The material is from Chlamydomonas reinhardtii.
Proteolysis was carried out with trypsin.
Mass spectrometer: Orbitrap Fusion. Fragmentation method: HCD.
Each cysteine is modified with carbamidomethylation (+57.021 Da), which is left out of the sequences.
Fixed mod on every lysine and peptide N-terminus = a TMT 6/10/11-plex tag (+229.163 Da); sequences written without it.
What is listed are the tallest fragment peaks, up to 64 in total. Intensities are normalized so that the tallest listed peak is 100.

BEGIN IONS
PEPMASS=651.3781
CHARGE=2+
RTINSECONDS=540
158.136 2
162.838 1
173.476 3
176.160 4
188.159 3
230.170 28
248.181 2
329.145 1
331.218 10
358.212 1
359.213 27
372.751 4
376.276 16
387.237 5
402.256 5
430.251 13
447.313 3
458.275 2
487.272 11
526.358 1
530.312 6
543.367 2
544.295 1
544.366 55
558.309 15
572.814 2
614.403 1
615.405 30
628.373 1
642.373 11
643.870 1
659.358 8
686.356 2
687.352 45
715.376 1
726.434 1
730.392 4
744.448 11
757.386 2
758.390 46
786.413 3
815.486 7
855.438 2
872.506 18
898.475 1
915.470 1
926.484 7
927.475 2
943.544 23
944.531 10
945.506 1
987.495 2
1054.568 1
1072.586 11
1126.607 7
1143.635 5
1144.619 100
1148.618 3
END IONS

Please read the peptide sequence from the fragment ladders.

The 2+ precursor ion, m/z 651.3781, has neutral mass 1300.742 Da.

y series, read from the C-terminus, starting from water plus a proton (19.018):
y1 376.276: +357.258 = K(+229.16)
y2 447.313: +71.037 = A
y3 544.366: +97.053 = P
y4 615.405: +71.039 = A
y5 744.448: +129.043 = E
y6 815.486: +71.038 = A
y7 872.506: +57.020 = G
y8 943.544: +71.038 = A
Between the last y ion and the whole peptide (MH+): 358.20 = E with the terminal +229.16

Start at 1.007 (a proton) and follow the b series from the N-terminus:
b1 359.213: +358.206 = E with the terminal +229.16
b2 430.251: +71.038 = A
b3 487.272: +57.021 = G
b4 558.309: +71.037 = A
b5 687.352: +129.043 = E
b6 758.390: +71.038 = A
b7 855.438: +97.048 = P
b8 926.484: +71.046 = A
Between the last b ion and the whole peptide (MH+ - H2O): 357.25 = K(+229.16)

matched_peptide = EAGAEAPAK; calculated_mass = 1300.739 Da.

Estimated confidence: very high
Fragment assignments: 230.170 [tag ion] | 329.145 [internal-AGAE] | 331.218 [a1] | 359.213 [b1] | 376.276 [y1] | 402.256 [a2] | 430.251 [b2] | 447.313 [y2] | 487.272 [b3] | 526.358 [y3-H2O] | 530.312 [a4] | 544.366 [y3] | 558.309 [b4] | 615.405 [y4] | 642.373 [prec-H2O++] | 659.358 [a5] | 687.352 [b5] | 726.434 [y5-H2O] | 730.392 [a6] | 744.448 [y5] | 758.390 [b6] | 815.486 [y6] | 855.438 [b7] | 872.506 [y7] | 926.484 [b8] | 943.544 [y8]